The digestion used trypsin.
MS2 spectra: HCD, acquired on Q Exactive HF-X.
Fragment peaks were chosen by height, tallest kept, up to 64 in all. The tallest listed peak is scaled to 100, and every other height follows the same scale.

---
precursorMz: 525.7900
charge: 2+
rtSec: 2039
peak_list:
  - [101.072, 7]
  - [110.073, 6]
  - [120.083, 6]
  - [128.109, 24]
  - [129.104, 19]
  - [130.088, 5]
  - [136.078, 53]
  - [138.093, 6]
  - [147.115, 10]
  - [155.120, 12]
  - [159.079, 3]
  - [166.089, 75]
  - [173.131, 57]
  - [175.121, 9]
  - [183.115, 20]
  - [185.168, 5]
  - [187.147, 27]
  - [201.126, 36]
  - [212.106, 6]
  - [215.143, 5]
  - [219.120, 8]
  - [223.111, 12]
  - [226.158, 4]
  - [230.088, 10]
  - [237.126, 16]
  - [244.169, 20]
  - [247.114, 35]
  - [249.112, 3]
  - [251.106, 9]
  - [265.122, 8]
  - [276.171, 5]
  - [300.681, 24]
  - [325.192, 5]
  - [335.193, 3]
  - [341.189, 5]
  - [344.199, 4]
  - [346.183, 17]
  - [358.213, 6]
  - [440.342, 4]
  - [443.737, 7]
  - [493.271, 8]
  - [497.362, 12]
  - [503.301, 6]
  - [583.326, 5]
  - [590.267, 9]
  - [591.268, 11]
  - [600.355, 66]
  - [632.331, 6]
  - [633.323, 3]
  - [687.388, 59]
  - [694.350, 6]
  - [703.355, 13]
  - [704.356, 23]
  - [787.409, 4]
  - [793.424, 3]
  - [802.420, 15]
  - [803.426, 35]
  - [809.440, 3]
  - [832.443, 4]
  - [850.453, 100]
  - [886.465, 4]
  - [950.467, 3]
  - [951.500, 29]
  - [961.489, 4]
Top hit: VTYSPNITR (confidence 0.99)
Calculated mass: 1049.5506 Da | Share of listed intensity explained: 57% | Bond coverage: 7 of 8 | Taxon: Carnobacterium divergens
Peak labels: 136.078 Imm-Y; 173.131 a2; 175.121 y1; 183.115 b2-H2O; 187.147 internal IT-CO; 201.126 b2; 212.106 internal PN; 215.143 internal IT; 223.111 internal YS-CO; 237.126 internal TY-CO; 251.106 internal YS; 265.122 internal TY; 276.171 y2; 300.681 y5++; 325.192 internal PNI; 335.193 y6-H2O++; 344.199 y6++; 346.183 b3-H2O; 503.301 y4; 583.326 y5-NH3; 600.355 y5; 687.388 y6; 832.443 y7-H2O; 850.453 y7; 951.500 y8